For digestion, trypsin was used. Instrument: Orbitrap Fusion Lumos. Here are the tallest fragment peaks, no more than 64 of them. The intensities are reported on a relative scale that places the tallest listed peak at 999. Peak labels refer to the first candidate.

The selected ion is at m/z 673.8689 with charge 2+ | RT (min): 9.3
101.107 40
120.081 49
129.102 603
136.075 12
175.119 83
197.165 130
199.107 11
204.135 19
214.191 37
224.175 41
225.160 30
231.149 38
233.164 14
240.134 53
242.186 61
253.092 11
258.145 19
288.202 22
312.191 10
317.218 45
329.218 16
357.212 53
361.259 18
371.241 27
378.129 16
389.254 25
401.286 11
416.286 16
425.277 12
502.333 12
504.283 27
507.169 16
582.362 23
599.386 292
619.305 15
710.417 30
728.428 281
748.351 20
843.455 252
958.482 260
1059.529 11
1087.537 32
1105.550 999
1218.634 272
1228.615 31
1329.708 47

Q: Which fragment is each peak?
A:
m/z 175.119: y1 +R
m/z 288.202: y2 +I
m/z 401.286: y3 +I
m/z 502.333: y4 +T
m/z 599.386: y5 +P
m/z 728.428: y6 +E
m/z 843.455: y7 +D
m/z 958.482: y8 +D
m/z 1105.550: y9 +F
m/z 1218.634: y10 +I
m/z 242.186: b2 +KI
m/z 389.254: b3 +F
m/z 504.283: b4 +D
m/z 619.305: b5 +D
m/z 748.351: b6 +E
m/z 1059.529: b9 +PTI
m/z 582.362: y5-17
m/z 710.417: y6-18
m/z 1087.537: y9-18
m/z 224.175: b2-18
m/z 225.160: b2-17
m/z 371.241: b3-18
m/z 101.107: a1
m/z 214.191: a2
m/z 361.259: a3
m/z 199.107: internal-PT
m/z 312.191: internal-PTI
m/z 378.129: internal-FDD
m/z 425.277: internal-PTII
m/z 507.169: internal-FDDE
m/z 120.081: immonium F

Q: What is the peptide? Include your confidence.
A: KIFDDEPTIIR
ID confidence: firm

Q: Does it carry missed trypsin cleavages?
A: Missed after K1; count 1.

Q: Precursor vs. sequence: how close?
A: The theoretical value, m/z 673.8694, yields a relative error of -0.7 ppm.